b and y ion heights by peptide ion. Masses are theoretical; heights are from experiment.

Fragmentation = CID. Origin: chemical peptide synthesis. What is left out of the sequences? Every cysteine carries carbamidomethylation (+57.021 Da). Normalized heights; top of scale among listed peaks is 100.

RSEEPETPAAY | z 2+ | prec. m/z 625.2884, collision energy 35
(182.0812,2) y1,
(253.1183,5) y2,
(421.2082,36) y4,
(463.7143,1) b8++,
(499.2329,9) b9++,
(502.2256,14) b4,
(522.2559,4) y5,
(534.7515,100) b10++,
(728.3210,5) b6,
(748.3512,10) y7,
(829.3687,44) b7,
(997.4585,10) b9,
(1068.4956,13) b10

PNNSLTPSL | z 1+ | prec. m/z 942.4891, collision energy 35
(316.1867,6) y3,
(326.1459,16) b3,
(413.1779,16) b4,
(417.2344,11) y4,
(526.2620,17) b5,
(530.3184,8) y5,
(627.3097,100) b6,
(724.3624,8) b7,
(731.3934,3) y7,
(811.3945,62) b8,
(845.4363,2) y8

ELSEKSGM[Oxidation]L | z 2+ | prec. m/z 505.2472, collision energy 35
(243.1339,29) b2,
(279.1373,18) y2,
(294.1554,7) b5++,
(336.1588,14) y3,
(384.1838,93) y7++,
(423.1908,96) y4,
(439.6998,50) b8++,
(440.7259,43) y8++,
(459.2086,11) b4,
(551.2858,100) y5,
(587.3035,4) b5,
(680.3284,25) y6,
(767.3604,82) y7,
(878.3924,11) b8

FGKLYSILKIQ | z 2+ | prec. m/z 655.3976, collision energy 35
(205.0972,1) b2,
(260.1605,19) y2,
(333.1921,21) b3,
(388.2554,29) y3,
(405.2314,2) b7++,
(432.7631,2) y7++,
(446.2762,64) b4,
(461.7735,2) b8++,
(501.3395,43) y4,
(525.8209,8) b9++,
(553.3526,44) y9++,
(581.8633,17) y10++,
(582.3630,100) b10++,
(609.3395,57) b5,
(614.4236,21) y5,
(696.3715,14) b6,
(701.4556,70) y6,
(809.4556,40) b7,
(864.5189,99) y7,
(922.5397,52) b8,
(977.6030,50) y8,
(1050.6346,38) b9,
(1162.7194,1) y10,
(1163.7188,43) b10